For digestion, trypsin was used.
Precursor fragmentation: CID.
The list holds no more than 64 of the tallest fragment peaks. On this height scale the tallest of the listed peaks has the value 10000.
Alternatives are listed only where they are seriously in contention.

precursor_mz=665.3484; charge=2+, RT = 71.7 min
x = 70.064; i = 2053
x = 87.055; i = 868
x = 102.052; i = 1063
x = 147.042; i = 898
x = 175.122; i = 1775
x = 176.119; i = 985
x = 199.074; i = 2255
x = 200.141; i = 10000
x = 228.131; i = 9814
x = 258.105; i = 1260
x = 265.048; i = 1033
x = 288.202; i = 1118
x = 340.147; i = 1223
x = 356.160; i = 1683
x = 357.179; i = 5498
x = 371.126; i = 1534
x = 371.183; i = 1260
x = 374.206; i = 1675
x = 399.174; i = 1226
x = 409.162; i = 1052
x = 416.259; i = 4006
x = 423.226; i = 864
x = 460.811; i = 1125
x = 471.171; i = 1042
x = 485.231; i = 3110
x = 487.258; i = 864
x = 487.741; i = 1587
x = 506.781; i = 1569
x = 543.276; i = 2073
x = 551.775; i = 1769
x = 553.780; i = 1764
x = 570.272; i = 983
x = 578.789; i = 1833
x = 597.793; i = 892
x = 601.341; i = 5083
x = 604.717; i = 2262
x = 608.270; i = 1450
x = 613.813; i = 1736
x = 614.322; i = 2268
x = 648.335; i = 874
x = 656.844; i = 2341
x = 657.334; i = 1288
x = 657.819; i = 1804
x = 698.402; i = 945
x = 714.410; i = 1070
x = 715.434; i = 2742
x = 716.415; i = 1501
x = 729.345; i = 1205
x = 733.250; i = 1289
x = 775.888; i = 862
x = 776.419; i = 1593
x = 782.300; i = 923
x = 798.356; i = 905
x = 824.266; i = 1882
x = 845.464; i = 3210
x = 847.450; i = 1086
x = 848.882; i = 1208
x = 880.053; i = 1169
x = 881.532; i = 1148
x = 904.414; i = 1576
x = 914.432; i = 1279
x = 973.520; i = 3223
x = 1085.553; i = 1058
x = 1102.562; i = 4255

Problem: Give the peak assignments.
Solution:
y1 +R: 175.12
y2 +I: 288.20
y3 +Q: 416.26
y5 +NA: 601.34
y6 +L: 714.41
y7 +M: 845.46
y8 +Q: 973.52
y8 2+: 487.26
y9 +E: 1102.56
y9 2+: 551.78
b2 +NL: 228.13
b3 +E: 357.18
b4 +Q: 485.23
b6 +ML: 729.35
b8 +NA: 914.43
y9-NH3: 1085.55
y9-NH3 2+: 543.28
b3-NH3: 340.15
a1: 87.06
a2: 200.14
precursor-NH3 2+: 656.84
internal EQ: 258.11

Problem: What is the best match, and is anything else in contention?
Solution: NLEQMLNAQIR
Confidence: firm, 99%
Lower-ranked matches: -